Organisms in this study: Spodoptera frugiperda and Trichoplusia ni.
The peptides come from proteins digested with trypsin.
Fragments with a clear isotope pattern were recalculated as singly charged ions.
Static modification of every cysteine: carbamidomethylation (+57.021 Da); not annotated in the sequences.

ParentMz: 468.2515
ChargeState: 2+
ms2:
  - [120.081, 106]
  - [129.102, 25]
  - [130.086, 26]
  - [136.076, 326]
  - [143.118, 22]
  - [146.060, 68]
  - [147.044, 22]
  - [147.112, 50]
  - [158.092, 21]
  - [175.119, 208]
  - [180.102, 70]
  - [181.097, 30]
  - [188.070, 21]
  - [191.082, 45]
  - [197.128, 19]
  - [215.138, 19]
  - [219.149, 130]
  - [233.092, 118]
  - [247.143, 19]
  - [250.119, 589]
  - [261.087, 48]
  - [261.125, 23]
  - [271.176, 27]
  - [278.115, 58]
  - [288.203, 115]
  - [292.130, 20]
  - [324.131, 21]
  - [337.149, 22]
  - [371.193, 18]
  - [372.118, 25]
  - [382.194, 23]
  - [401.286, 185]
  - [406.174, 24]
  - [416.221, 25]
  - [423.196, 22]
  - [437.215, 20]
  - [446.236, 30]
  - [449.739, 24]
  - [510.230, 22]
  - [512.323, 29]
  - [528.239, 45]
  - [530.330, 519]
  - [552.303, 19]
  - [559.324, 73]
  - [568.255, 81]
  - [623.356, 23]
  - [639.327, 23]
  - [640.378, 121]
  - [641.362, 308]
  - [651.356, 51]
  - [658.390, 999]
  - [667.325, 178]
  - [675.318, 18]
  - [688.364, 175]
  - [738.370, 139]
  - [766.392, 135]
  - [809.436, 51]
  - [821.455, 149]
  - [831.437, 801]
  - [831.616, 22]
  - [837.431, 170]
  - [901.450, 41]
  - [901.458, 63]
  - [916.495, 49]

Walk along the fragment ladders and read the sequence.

Precursor m/z 468.2515 at 2+ works out to 934.488 Da neutral mass.

y ladder from the C-terminus, baseline water + proton = 19.018:
y1 175.119: +156.101 = R
y2 288.203: +113.084 = L/I
y3 401.286: +113.083 = L/I
y4 530.330: +129.044 = E
y5 658.390: +128.060 = Q
y6 821.455: +163.065 = Y
What is left from the last y ion to MH+: 114.04 = N

Take a proton (1.007) as the start and read the b series from the N-terminus:
b2 278.115: +277.108 = a gap consistent with N + Y
b3 406.174: +128.059 = Q

The sequence assigned to this spectrum is NYQELIR, and its computed mass is 934.487 Da. The masses do not tell L from I, so that choice is not read from the ladders.

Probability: 0.99
Identified fragments: 658.390 -> y_5; 250.119 -> a_2; 530.330 -> y_4; 136.076 -> Y immonium; 641.362 -> y_5-NH3; 175.119 -> y_1; 401.286 -> y_3; 821.455 -> y_6; 640.378 -> y_5-H2O; 288.203 -> y_2; 278.115 -> b_2; 261.087 -> b_2-NH3; 512.323 -> y_4-H2O; 271.176 -> y_2-NH3; 406.174 -> b_3; 158.092 -> y_1-NH3; 292.130 -> int YQ; 371.193 -> int QEL